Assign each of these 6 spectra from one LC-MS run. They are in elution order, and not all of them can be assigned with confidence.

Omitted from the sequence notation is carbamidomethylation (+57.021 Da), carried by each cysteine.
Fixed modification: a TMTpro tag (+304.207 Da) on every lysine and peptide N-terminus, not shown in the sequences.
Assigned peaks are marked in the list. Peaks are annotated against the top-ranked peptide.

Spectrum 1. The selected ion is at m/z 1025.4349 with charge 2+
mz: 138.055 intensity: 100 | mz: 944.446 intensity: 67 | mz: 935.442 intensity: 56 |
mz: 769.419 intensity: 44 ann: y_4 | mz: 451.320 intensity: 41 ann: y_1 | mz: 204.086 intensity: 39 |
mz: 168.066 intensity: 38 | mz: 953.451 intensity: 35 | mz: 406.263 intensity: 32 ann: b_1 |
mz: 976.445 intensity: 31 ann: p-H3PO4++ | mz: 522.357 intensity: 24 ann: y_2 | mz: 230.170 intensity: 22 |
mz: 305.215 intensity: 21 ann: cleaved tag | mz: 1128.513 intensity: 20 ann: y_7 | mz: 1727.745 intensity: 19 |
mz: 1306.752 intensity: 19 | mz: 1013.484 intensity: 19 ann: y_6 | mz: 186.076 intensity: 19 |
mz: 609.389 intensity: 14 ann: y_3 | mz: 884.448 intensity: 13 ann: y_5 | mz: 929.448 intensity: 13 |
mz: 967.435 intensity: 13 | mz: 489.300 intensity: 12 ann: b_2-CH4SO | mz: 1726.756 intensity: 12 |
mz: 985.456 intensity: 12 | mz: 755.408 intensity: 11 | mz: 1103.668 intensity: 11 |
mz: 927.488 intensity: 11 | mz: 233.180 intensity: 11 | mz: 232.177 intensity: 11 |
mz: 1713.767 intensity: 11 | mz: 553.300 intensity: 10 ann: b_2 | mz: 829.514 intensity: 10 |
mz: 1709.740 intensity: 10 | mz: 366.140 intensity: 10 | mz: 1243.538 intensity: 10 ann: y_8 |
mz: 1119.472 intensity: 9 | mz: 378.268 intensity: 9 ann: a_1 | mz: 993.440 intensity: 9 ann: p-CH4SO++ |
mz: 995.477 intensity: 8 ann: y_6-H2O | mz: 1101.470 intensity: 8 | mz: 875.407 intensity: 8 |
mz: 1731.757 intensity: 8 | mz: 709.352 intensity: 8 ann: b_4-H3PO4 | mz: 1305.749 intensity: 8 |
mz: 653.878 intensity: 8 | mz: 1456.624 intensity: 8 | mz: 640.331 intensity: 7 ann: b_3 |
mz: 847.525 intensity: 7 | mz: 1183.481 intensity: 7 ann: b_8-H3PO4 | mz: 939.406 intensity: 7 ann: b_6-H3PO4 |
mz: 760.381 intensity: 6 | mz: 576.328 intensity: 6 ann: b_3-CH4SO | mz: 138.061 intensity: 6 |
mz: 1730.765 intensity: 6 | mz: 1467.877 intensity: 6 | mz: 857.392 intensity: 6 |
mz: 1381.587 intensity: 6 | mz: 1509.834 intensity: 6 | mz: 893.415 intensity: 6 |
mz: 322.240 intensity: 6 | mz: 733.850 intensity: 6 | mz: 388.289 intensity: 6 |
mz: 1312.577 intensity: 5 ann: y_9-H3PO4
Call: TM[+15.9949]SS[+79.9663]DDEDCSAK (prob. 0.98)
Modified residues: oxidation on M2 and phosphorylation on S4
Error: -0.6 ppm

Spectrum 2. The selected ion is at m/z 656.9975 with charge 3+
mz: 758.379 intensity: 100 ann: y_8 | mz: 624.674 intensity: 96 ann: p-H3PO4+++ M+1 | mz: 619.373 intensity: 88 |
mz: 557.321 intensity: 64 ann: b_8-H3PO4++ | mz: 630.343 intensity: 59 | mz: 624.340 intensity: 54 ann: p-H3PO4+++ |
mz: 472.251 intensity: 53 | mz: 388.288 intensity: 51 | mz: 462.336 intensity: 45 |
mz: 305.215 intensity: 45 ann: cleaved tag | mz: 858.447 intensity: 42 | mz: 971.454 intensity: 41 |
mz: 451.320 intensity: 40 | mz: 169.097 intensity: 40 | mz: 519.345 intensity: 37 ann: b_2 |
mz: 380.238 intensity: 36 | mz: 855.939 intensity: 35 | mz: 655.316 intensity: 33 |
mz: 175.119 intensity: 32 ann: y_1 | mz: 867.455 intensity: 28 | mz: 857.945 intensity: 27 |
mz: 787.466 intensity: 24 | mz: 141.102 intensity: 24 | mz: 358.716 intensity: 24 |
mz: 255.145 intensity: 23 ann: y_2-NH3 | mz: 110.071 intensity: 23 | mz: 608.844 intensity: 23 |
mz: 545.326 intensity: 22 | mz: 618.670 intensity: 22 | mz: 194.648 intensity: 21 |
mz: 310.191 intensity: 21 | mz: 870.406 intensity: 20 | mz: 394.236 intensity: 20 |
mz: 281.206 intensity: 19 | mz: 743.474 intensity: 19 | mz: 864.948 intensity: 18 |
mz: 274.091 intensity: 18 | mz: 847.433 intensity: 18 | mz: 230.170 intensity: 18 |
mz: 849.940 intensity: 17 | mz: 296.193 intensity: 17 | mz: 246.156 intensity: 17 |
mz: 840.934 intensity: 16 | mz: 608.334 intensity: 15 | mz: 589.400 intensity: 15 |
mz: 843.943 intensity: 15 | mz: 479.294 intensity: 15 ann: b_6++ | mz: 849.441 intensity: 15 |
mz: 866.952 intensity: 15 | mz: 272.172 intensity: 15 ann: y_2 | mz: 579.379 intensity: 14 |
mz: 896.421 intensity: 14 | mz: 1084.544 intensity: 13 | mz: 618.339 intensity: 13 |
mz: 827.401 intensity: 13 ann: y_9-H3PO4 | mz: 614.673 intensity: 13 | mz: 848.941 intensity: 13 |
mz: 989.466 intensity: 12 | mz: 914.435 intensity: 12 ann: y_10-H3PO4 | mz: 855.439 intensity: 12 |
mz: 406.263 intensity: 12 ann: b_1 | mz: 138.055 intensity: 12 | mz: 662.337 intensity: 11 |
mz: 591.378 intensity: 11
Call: TLPANRSS[+79.9663]PSGASSPR (prob. 0.85)
Modified residues: phosphorylation on S8
Error: -2.2 ppm

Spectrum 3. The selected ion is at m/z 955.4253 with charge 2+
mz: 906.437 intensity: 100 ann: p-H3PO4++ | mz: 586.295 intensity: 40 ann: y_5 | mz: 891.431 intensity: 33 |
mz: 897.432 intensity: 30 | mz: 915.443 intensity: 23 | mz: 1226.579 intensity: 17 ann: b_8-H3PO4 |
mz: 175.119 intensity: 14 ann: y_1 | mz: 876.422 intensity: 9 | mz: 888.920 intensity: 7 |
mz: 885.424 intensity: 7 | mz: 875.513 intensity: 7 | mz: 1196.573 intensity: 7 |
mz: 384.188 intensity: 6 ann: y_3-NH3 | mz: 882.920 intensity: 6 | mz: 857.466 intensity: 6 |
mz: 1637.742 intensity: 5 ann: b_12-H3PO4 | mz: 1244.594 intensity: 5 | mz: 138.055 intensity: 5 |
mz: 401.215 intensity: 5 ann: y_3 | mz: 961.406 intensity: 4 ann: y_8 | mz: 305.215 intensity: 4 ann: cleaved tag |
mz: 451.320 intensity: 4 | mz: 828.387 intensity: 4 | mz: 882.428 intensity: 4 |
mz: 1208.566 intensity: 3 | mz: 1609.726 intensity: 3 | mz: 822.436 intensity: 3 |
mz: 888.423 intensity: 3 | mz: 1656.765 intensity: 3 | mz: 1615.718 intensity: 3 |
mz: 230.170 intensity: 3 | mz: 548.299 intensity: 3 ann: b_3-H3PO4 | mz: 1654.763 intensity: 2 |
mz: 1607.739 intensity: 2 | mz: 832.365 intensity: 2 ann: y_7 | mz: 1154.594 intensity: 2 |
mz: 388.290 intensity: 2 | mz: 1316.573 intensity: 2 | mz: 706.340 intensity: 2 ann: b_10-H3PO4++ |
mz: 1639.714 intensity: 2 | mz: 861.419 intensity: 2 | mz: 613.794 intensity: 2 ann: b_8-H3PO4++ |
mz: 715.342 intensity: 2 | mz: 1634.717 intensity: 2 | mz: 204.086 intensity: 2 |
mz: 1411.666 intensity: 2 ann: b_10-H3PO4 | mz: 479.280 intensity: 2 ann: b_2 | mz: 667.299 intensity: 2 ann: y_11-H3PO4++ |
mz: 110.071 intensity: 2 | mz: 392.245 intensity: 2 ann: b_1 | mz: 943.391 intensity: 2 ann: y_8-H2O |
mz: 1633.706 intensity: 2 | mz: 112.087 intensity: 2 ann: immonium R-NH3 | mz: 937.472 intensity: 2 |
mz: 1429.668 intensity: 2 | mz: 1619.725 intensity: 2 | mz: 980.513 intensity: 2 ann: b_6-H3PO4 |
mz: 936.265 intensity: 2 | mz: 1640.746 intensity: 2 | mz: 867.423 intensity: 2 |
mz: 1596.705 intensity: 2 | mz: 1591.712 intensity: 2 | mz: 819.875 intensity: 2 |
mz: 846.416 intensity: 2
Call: SSS[+79.9663]FREMDGQPER (prob. 0.98)
Modified residues: phosphorylation on S3
Error: -0.1 ppm

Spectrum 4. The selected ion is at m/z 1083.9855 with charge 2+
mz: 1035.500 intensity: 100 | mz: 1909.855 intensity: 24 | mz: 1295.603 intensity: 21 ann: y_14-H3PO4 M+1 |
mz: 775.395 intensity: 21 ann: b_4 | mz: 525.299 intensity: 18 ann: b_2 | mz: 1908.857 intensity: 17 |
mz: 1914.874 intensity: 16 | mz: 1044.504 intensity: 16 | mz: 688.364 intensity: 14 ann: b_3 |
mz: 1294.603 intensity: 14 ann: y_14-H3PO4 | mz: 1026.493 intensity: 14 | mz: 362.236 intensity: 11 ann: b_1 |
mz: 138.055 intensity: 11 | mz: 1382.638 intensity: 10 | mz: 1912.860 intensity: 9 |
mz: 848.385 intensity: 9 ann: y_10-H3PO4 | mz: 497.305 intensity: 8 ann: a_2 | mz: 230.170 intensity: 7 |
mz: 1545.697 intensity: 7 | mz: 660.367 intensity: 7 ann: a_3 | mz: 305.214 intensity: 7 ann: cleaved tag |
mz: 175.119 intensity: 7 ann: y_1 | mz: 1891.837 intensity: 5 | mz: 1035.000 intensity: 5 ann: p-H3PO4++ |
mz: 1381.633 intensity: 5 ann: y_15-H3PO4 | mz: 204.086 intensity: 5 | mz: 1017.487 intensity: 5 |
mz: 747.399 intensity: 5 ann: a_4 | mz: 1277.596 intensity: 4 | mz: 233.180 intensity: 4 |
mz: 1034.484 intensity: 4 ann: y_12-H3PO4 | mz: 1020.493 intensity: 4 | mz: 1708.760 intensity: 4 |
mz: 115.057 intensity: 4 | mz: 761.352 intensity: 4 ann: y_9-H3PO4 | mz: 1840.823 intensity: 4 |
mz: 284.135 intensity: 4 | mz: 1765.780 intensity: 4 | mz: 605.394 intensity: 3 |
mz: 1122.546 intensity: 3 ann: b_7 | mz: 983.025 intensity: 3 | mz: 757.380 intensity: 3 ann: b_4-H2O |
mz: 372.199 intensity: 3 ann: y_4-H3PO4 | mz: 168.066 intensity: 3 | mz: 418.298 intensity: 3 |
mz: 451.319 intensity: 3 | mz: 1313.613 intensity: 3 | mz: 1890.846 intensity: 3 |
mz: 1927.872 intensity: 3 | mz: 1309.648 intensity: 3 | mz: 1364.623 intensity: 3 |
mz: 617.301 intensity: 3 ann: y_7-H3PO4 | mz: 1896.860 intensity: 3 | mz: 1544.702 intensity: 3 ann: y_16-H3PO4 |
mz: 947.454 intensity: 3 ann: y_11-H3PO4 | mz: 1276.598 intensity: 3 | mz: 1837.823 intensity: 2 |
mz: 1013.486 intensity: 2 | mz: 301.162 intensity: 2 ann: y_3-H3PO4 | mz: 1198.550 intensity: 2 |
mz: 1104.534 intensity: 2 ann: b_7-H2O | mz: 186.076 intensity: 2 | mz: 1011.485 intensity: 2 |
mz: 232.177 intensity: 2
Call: GYYSPYSVSGSGSTAGS[+79.9663]R (prob. 0.90)
Modified residues: phosphorylation on S17
Error: -1.2 ppm

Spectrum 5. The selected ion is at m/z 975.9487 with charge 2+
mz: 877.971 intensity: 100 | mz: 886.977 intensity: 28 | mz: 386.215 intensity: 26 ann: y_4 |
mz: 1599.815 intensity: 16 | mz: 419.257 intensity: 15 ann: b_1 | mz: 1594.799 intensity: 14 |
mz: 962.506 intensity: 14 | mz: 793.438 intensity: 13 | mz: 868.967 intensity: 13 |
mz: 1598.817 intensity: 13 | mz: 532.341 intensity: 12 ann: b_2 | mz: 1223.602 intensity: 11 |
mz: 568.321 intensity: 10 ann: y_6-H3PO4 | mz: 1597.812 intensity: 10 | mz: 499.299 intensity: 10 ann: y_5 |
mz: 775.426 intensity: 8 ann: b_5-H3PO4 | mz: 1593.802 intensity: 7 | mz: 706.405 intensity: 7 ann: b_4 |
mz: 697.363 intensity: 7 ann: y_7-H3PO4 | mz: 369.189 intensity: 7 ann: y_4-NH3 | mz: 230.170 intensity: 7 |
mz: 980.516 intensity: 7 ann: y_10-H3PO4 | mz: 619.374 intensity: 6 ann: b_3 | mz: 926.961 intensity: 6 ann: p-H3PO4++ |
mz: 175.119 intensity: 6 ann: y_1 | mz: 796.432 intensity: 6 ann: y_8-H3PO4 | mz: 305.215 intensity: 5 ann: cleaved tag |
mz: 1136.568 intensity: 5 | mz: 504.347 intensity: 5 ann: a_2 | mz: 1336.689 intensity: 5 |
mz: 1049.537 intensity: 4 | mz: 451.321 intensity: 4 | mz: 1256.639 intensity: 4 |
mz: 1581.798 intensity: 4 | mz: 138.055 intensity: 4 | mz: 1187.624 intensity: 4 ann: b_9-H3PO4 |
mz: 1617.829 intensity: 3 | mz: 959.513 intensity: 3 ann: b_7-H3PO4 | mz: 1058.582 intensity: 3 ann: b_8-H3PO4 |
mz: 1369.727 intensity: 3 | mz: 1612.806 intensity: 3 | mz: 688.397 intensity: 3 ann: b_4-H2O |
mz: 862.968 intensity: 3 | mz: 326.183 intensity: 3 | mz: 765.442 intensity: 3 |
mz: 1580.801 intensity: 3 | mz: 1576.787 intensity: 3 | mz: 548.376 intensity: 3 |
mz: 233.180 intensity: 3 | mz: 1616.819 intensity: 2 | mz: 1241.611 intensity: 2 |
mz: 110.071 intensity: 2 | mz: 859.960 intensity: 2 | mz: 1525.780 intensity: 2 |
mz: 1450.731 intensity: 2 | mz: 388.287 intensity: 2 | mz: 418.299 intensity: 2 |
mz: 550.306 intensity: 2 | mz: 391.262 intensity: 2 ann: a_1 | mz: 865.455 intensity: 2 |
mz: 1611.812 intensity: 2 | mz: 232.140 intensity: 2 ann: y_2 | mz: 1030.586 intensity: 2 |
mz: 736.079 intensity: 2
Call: NISSS[+79.9663]PSVES[+79.9663]LPGGR (prob. 0.80) / NISSSPS[+79.9663]VES[+79.9663]LPGGR (prob. 0.20)
The peaks do not settle the modification site.

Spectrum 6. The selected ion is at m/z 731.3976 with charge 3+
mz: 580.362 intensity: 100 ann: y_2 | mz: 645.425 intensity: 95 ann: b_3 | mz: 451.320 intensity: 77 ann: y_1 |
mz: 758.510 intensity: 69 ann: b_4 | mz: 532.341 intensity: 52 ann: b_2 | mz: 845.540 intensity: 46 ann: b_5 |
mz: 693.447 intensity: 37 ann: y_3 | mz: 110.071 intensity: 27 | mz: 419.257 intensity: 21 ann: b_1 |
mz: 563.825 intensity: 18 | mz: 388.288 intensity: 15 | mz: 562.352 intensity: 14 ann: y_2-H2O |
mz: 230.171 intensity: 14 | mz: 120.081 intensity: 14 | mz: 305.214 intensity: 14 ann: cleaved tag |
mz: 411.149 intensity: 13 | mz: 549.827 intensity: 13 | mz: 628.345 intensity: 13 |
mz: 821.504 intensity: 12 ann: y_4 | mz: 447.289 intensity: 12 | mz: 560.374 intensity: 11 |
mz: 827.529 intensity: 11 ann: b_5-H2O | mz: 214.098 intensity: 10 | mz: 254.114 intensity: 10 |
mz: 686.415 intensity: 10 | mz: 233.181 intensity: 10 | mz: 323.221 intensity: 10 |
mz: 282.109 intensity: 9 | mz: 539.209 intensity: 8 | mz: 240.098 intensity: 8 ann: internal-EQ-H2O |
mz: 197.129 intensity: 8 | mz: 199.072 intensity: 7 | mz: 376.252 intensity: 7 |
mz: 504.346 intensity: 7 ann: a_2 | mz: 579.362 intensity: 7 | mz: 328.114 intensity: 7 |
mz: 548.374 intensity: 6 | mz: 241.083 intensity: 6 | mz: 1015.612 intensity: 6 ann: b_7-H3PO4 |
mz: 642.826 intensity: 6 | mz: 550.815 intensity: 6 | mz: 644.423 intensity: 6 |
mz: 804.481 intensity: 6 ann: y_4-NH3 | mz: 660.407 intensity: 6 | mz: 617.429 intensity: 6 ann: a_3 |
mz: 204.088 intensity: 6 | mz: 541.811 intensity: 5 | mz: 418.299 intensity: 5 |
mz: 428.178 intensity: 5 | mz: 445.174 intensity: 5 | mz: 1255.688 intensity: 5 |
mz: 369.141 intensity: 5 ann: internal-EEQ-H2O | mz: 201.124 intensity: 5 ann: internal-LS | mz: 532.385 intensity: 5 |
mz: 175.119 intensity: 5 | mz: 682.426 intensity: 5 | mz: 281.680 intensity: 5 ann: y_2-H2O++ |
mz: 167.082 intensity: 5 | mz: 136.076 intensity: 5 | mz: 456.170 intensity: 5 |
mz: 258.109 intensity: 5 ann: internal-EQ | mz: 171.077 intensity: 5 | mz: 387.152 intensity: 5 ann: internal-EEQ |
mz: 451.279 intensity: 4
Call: NLLLSTS[+79.9663]EEQIEK (prob. 0.80) / NLLLST[+79.9663]SEEQIEK (prob. 0.15)
The peaks do not settle the modification site.

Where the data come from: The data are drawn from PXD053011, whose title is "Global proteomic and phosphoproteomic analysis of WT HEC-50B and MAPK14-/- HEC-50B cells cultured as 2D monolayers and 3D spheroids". organism=Homo sapiens. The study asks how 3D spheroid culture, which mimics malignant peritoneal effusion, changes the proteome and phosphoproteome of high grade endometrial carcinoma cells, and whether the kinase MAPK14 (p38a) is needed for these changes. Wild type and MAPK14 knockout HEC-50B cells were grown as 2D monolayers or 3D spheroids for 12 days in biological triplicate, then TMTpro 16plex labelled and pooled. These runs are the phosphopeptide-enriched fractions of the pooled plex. The sample: strain: HEC-50B; material: cells; time: 12 days culture; extract: phosphopeptides (Fe-NTA enrichment); mixed conditions: wild type and MAPK14 knockout, 2D monolayer and 3D spheroid; fraction: 4. Protease used: trypsin. Instrument: Orbitrap Exploris 480 (fragmentation by HCD).